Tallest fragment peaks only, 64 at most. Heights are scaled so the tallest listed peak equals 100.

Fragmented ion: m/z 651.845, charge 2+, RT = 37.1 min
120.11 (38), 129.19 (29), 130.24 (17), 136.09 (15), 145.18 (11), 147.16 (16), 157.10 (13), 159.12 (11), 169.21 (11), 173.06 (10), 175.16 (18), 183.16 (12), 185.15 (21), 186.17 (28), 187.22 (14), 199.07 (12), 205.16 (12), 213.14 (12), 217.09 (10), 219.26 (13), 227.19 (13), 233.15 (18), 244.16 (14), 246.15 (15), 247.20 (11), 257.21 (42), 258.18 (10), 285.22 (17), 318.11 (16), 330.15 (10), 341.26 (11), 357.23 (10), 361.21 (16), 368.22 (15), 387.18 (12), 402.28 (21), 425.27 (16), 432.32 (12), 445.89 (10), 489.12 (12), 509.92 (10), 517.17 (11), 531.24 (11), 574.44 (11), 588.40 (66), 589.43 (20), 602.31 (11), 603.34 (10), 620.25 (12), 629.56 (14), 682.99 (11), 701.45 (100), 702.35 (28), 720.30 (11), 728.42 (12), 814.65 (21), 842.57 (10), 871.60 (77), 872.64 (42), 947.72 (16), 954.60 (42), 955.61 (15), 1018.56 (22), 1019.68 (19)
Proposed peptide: AGGVM[Oxidation]GILGELNR (confidence 99%)
Modified residues: oxidation on M5
Formula: C54H95N17O18S
Theoretical neutral mass: 1301.6762 Da
Matched intensity: 47%
Source protein: Dihydroxy-acid dehydratase (ilvD, P57656)
Observed mass: 1301.675 Da
Order not shown by the fragments: A1-G2, L11-N12
Ion assignments:
- 129.19: b2
- 175.16: y1
- 186.17: b3
- 257.21: a4
- 285.22: b4
- 402.28: y3
- 432.32: b5
- 509.92: y9++
- 531.24: y4
- 588.40: y5
- 589.43: y5 iso1
- 602.31: b7
- 701.45: y6
- 702.35: y6 iso1
- 814.65: y7
- 871.60: y8
- 872.64: y8 iso1
- 1018.56: y9

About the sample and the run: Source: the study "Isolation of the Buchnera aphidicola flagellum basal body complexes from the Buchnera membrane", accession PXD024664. This sample is of Buchnera aphidicola str. APS (Acyrthosiphon pisum) origin. Conditions of this sample: strain: APS (symbiont of Acyrthosiphon pisum); material: Buchnera cells isolated from pea aphids; host: Acyrthosiphon pisum line LSR1, 4th instar. Proteolytic enzyme: trypsin. Mass spectrometer used: Orbitrap Fusion. Fragments were measured at unit resolution, so match them within 0.5 m/z.